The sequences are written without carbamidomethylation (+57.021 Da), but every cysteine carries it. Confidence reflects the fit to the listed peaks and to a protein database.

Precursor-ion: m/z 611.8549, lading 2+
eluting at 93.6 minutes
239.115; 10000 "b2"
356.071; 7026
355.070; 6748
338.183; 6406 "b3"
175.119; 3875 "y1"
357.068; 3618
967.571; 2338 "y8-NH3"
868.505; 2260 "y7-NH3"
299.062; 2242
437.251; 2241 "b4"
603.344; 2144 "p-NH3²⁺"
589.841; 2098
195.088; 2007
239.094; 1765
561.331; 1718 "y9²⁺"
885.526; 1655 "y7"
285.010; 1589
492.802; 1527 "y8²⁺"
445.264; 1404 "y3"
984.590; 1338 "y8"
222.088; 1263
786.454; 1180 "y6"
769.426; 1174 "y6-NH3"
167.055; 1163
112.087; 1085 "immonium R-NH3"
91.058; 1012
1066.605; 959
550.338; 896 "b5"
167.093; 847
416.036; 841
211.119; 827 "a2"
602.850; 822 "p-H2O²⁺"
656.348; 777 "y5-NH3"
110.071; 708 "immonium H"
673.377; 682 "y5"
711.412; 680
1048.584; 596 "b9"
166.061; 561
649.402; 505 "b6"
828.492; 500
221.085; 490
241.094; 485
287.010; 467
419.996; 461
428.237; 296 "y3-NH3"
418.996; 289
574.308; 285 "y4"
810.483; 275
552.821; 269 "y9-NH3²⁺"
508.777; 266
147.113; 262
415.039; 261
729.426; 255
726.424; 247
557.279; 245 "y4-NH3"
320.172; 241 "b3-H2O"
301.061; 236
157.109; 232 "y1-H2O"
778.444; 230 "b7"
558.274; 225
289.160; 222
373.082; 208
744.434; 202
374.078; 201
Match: THVVLVENRR - 0.99
PTMs: none | Chemical formula: C52H91N19O15 | Theoretical neutral mass: 1221.6942 Da | Precursor mass error: +0.9 ppm | Intensity explained: 55% | Backbone bonds with an ion: 8 of 9 | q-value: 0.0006 | Source protein: tRNA-2-methylthio-N(6)-dimethylallyladenosine synthase (miaB, P56131) | Location: 376-385 | Taxon: Helicobacter pylori | Measured neutral mass: 1221.695 Da | Order not shown by the fragments: N8-R9

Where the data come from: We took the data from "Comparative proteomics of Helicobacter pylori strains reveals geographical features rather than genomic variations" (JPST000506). Digest: trypsin.